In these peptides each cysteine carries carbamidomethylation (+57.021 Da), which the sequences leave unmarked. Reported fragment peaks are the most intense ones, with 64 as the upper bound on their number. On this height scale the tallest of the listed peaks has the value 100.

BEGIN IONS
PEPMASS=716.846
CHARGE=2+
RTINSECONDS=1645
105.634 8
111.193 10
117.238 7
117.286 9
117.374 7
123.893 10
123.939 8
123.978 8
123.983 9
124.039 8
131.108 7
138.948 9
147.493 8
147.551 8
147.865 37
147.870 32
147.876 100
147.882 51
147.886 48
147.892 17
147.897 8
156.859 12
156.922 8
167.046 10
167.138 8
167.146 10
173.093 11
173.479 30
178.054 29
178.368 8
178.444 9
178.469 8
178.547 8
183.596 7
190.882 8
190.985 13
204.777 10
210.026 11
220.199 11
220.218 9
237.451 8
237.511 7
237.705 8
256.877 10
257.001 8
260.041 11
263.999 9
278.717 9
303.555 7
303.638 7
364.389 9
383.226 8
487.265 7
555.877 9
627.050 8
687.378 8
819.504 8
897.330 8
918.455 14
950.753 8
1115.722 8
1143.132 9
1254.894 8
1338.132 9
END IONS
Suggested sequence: TALNDACTVTNPR
Estimated confidence: 0.90
Other candidates: none close
Mods: only the fixed ones | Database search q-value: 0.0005 | Protein match: Alcohol dehydrogenase, iron-containing (DVU_2396, Q729F5) | Position in protein: 353-365 | Organism: Nitratidesulfovibrio vulgaris | Observed mass: 1431.677 Da | Order not fixed by the main ion series: T1-A2, L3-D5, A6-C7, T8-V9, T10-R13
Marked peaks: b2 = 173.093; y4 = 487.265; y6 = 687.378; y8 = 918.455

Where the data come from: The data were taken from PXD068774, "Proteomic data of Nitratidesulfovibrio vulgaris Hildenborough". Sample: Nitratidesulfovibrio vulgaris str. Hildenborough. Experimental condition: strain: Hildenborough DSM 644; material: whole cell pellet; treatment: no sulfamethoxazole; dose: 0 µM; medium: hydrogen, acetate, sulfate; time: day 31, late stationary phase; extract: tryptic digest of crude extract. The digesting enzyme was trypsin. Precursors were fragmented using HCD; instrument: Orbitrap Fusion.